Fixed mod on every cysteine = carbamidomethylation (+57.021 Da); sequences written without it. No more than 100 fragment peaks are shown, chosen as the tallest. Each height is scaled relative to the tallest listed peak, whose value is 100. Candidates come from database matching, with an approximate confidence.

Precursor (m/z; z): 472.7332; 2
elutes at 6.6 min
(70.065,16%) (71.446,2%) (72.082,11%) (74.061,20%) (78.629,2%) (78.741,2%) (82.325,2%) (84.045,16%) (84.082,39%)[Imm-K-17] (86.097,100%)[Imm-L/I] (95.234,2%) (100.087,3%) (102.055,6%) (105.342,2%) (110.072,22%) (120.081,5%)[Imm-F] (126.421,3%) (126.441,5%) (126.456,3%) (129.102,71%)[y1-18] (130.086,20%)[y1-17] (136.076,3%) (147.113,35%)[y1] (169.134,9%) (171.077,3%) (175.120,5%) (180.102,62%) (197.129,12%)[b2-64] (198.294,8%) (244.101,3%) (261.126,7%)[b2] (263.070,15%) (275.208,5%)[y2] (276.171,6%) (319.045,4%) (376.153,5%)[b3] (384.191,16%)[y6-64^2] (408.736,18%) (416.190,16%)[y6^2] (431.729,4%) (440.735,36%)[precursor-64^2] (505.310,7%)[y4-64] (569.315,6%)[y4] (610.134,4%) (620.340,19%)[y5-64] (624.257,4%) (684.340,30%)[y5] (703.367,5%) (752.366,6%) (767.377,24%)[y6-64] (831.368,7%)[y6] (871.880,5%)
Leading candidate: LM[Oxidation]DM[Oxidation]FKK
Estimated confidence: 0.99
Modified residues: oxidation on M2 and oxidation on M4
Calculated mass: 943.4507 Da
Intensity explained: 62%
Bonds covered: 5 of 6
Protein's organism: Sordaria macrospora
Measured neutral mass: 943.452 Da
Order not fixed by the main ion series: M4-F5

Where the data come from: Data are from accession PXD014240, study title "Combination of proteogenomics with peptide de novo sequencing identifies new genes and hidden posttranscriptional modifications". The sample was taken from Sordaria macrospora. Experimental condition: strain: R19027 (wild type); genotype: wild type; genome: PRJNA391581; material: mycelium; time: 7 days; medium: BMM liquid medium; method: trypsin digestion, pH 8. Protease: trypsin.